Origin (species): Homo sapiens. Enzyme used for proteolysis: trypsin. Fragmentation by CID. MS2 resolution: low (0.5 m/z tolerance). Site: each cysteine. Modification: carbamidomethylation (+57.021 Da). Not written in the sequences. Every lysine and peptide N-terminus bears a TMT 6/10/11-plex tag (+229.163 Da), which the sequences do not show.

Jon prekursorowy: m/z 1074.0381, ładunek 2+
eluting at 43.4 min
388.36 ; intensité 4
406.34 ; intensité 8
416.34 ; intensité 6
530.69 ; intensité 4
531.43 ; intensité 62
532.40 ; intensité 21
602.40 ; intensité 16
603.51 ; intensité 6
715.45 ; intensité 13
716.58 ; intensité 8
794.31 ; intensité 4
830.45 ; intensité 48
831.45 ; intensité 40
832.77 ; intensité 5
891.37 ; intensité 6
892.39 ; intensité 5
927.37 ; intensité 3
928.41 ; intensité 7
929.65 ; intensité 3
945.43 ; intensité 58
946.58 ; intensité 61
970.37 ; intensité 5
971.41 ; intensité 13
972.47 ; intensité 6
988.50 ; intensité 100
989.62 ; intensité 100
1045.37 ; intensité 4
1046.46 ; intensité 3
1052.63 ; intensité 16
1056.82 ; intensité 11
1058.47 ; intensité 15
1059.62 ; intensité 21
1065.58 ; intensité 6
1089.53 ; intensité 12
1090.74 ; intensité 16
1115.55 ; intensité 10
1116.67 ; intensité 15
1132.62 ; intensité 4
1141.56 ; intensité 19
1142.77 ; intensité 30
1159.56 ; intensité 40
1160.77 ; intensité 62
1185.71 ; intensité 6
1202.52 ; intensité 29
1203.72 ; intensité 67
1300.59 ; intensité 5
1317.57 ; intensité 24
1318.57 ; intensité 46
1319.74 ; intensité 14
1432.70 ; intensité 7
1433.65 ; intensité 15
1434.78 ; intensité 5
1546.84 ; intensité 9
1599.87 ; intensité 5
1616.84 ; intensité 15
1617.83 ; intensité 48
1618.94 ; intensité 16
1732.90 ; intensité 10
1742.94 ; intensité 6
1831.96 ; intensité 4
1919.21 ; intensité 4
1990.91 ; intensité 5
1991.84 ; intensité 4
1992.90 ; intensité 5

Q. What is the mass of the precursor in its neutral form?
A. 2146.062 Da, i.e. (m/z − 1.00728) × 2.

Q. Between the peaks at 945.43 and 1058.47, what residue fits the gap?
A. Gap: 113.04 | Match: leucine or isoleucine (L/I) | Residue mass: 113.08

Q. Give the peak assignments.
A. y4 406.34, y8 794.31, y9 +P 891.37, y10 +P 988.50, y11 +T 1089.53, y12 +L 1202.52, y13 +D 1317.57, y14 +D 1432.70, y16 +AL 1616.84, b2 +SV 416.34, b3 +D 531.43, b4 +A 602.40, b5 +L 715.45, b6 +D 830.45, b7 +D 945.43, b8 +L 1058.47, b9 +T 1159.56, y10-18 970.37, y10-17 971.41, y12-17 1185.71, y13-17 1300.59, y16-17 1599.87, b7-18 927.37, b7-17 928.41, b9-18 1141.56, a2 388.36, b3+i 532.40, b4+i 603.51, b5+i 716.58, y10-17+i 972.47

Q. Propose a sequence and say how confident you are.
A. SVDALDDLTPPSTAESGSR
ID confidence: near certain, 99%

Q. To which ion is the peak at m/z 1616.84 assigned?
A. Peak m/z 1616.84 -> y16: the last 16 residues (ALDDLTPPSTAESGSR), charge 1+.